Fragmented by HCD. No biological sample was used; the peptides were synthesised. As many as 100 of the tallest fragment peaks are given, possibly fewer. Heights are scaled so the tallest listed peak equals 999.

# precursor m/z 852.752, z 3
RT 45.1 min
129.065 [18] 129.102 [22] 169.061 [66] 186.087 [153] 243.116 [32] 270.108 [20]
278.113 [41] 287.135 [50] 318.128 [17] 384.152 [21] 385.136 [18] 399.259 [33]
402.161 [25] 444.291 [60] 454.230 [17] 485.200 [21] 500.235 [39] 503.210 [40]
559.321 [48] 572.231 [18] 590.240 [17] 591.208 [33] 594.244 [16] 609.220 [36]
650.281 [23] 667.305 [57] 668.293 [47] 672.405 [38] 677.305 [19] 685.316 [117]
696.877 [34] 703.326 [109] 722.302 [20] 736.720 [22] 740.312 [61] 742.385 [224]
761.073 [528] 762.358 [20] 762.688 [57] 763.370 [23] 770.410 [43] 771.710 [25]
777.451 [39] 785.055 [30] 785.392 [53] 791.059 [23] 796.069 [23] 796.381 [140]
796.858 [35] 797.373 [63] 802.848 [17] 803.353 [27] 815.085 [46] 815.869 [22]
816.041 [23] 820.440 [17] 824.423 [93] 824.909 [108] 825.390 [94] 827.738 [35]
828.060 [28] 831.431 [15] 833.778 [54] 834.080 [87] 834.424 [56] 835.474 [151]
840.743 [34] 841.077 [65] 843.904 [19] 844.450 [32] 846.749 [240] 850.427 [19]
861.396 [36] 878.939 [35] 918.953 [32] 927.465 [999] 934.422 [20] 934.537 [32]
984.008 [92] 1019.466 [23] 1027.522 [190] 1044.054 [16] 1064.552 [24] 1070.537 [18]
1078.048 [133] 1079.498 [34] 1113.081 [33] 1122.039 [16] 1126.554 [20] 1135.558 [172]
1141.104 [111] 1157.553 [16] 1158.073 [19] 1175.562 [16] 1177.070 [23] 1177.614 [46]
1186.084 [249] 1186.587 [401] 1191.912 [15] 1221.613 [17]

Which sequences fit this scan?
GQTDTSLPGC(+57.02)FSKDQVYLDGIVR
Probability: 99%
Competing matches: none

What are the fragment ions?
444.29 y4
559.32 y5
672.41 y6
835.47 y7
934.54 y8
1177.61 y10
696.88 y12++
770.41 y13++
850.43 y14++
878.94 y15++
927.47 y16++
984.01 y17++
1027.52 y18++
1078.05 y19++
1135.56 y20++
1186.08 y21++
791.06 y21+++
186.09 b2
287.14 b3
402.16 b4
503.21 b5
590.24 b6
703.33 b7
861.40 b16++
918.95 y16-NH3++
1126.55 y20-H2O++
1177.07 y21-H2O++
169.06 b2-NH3
270.11 b3-NH3
384.15 b4-H2O
385.14 b4-NH3
485.20 b5-H2O
572.23 b6-H2O
685.32 b7-H2O
802.85 b15-H2O++
803.35 b15-NH3++
846.75 parent-H2O+++
318.13 internal TDT
677.31 internal PGC(+57.02)FSK
1186.59 y21++ isotope